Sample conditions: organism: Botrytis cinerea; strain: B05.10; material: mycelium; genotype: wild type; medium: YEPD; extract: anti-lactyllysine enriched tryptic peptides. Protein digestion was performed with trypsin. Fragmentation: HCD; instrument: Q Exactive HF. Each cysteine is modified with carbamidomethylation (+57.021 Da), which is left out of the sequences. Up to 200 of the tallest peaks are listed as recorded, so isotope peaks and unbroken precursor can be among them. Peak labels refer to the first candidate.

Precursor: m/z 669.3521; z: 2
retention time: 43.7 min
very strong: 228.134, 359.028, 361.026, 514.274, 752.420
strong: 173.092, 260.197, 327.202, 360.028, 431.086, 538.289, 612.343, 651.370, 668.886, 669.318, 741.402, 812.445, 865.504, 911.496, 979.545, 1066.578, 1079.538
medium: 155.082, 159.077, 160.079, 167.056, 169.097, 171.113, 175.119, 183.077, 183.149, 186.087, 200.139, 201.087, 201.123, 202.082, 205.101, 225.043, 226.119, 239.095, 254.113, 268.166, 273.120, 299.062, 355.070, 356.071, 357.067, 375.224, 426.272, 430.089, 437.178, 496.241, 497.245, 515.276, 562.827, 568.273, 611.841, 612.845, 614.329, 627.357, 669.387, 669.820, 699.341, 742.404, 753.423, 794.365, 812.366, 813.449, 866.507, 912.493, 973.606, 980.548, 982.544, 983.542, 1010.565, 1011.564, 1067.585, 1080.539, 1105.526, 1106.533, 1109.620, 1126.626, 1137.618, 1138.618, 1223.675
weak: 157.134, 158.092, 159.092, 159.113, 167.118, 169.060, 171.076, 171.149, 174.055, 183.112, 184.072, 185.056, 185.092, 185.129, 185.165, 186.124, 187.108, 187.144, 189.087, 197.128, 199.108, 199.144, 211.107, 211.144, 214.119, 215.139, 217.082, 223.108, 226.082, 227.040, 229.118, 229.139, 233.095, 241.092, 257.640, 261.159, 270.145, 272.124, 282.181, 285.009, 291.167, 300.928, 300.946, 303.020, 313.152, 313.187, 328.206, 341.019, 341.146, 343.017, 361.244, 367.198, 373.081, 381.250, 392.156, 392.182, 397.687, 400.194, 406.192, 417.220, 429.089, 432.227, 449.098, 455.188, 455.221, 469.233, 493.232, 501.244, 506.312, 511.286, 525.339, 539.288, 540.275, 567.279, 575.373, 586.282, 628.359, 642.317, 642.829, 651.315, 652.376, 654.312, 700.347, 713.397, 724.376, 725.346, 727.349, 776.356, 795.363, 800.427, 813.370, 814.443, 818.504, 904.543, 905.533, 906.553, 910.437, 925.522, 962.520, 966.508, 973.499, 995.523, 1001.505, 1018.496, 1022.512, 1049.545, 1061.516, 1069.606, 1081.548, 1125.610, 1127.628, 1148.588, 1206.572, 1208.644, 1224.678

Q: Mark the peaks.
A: 260.197 y2 +LK | 375.224 y3 +D | 538.289 y4 +Y | 651.370 y5 +L | 752.420 y6 +T | 865.504 y7 +L | 979.545 y8 +N | 1066.578 y9 +S | 1137.618 y10 +A | 1208.644 y11 +A | 201.087 b2 +EA | 272.124 b3 +A | 586.282 b6 +SNL | 962.520 y8-NH3 | 1049.545 y9-NH3 | 183.077 b2-H2O | 254.113 b3-H2O | 341.146 b4-H2O | 455.188 b5-H2O | 568.273 b6-H2O | 173.092 a2 | 273.120 int. ASN | 392.182 int. LYD | 493.232 int. TLYD | 539.288 y4+i | 652.376 y5+i | 753.423 y6+i | 866.507 y7+i | 980.548 y8+i | 1067.585 y9+i | 1138.618 y10+i

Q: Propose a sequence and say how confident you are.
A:
1. EAASNLTLYDLK - 0.99

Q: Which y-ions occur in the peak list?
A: y2, y3, y4, y5, y6, y7, y8, y9, y10 and y11.

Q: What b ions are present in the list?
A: b2, b3 and b6.